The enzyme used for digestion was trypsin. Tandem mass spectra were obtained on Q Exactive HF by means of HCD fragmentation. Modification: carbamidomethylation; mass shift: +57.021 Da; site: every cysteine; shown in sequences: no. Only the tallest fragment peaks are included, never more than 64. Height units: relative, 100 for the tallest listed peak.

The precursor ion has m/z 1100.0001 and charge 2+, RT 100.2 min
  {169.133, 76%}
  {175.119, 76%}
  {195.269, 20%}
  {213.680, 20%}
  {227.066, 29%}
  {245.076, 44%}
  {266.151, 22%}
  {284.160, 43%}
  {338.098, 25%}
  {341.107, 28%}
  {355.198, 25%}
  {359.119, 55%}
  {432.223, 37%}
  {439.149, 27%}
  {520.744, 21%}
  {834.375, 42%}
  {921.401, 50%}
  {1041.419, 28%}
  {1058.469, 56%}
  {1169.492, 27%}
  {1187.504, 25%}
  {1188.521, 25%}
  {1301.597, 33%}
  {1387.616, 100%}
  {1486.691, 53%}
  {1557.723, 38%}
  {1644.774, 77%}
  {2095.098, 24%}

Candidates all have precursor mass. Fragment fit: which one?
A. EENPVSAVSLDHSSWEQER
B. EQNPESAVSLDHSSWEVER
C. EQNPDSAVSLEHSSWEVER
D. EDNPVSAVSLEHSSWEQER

D
The counts of b and y ions that match are 5 for A, 2 for B, 2 for C and 12 for D.

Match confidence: 0.99
Peak labels: y1 175.119, b2-H2O 227.066, b2 245.076, internal PVS-H2O 266.151, internal PVS 284.160, b3-H2O 341.107, internal PVSA 355.198, b3 359.119, y3 432.223, b4-NH3 439.149, y6 834.375, y7 921.401, y8-NH3 1041.419, y8 1058.469, y9-H2O 1169.492, y9 1187.504, y11 1387.616, y12 1486.691, y13 1557.723, y14 1644.774